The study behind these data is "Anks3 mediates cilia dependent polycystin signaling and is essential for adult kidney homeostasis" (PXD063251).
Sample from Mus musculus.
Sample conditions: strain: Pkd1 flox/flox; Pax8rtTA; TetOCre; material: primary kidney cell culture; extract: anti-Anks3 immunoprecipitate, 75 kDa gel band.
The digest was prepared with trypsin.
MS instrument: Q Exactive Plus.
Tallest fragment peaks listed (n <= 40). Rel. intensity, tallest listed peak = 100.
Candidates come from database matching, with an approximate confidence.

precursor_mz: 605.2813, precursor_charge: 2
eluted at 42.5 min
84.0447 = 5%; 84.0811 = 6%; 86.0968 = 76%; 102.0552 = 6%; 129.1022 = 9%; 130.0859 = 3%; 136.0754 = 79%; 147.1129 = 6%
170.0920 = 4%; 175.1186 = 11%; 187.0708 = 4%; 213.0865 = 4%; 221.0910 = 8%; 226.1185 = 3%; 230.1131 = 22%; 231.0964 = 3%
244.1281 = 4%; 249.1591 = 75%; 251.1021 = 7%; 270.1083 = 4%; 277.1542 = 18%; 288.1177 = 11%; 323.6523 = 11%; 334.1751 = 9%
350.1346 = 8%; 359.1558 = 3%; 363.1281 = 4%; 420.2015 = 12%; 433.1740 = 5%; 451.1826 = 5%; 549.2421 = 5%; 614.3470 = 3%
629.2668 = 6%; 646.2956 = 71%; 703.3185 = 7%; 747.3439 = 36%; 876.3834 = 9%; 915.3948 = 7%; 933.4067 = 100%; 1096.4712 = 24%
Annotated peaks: 175.1186 is y1+ +R; 420.2015 is y3+ +AC(pam); 549.2421 is y4+ +E; 646.2956 is y5+ +P; 323.6523 is y5++; 747.3439 is y6+ +T; 876.3834 is y7+ +E; 933.4067 is y8+ +G; 1096.4712 is y9+ +Y; 277.1542 is b2+ +IY; 334.1751 is b3+ +G; 629.2668 is y5-NH3+; 915.3948 is y8-H2O+; 249.1591 is a2+; 187.0708 is internal GE; 213.0865 is internal ET-H2O; 221.0910 is internal YG; 231.0964 is internal ET; 270.1083 is internal GET-H2O; 288.1177 is internal GET; 350.1346 is internal YGE; 451.1826 is internal YGET; 84.0447 is imm. E-H2O; 86.0968 is imm. L/I; 102.0552 is imm. E; 136.0754 is imm. Y
Top candidate: IYGETPEAC(pam)R
How sure: likely
Measured neutral mass: 1208.548 Da